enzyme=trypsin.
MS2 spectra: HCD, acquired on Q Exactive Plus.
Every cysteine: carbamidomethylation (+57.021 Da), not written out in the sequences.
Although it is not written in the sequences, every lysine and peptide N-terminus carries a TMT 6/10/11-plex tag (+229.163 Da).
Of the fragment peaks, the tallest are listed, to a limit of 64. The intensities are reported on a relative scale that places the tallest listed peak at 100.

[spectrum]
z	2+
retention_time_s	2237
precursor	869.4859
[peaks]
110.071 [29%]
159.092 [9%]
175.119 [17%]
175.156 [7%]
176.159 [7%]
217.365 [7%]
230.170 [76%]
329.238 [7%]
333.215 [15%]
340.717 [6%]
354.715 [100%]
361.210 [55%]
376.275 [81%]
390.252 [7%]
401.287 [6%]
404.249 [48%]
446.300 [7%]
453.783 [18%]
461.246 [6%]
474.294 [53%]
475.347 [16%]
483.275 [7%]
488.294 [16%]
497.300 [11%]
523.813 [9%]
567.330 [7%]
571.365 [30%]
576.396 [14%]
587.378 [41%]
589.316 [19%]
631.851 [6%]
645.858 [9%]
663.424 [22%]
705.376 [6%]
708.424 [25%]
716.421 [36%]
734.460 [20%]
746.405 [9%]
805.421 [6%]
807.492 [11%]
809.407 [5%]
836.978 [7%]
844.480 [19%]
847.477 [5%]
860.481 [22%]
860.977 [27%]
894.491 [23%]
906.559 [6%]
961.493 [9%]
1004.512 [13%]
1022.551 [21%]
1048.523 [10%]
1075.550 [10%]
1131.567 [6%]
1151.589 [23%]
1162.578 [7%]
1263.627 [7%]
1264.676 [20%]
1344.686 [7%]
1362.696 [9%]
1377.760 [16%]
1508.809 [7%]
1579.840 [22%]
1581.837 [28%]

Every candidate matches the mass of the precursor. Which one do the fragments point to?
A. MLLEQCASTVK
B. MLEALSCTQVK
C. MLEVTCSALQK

Candidate A. Matches among the b and y ions: 20 for A, 8 for B and 6 for C.

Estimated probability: 0.99
Identified fragments: y1 376.28 | y2 475.35 | y3 576.40 | y4 663.42 | y5 734.46 | y6 894.49 | y7 1022.55 | y8 1151.59 | y9 1264.68 | y10 1377.76 | b1 361.21 | b2 474.29 | b3 587.38 | b4 716.42 | b5 844.48 | b6 1004.51 | b7 1075.55 | b8 1162.58 | b9 1263.63 | b10 1362.70 | b10-H2O 1344.69 | a1 333.22 | a2 446.30 | parent-H2O^2+ 860.48 | parent-NH3^2+ 860.98 | whole tag 230.17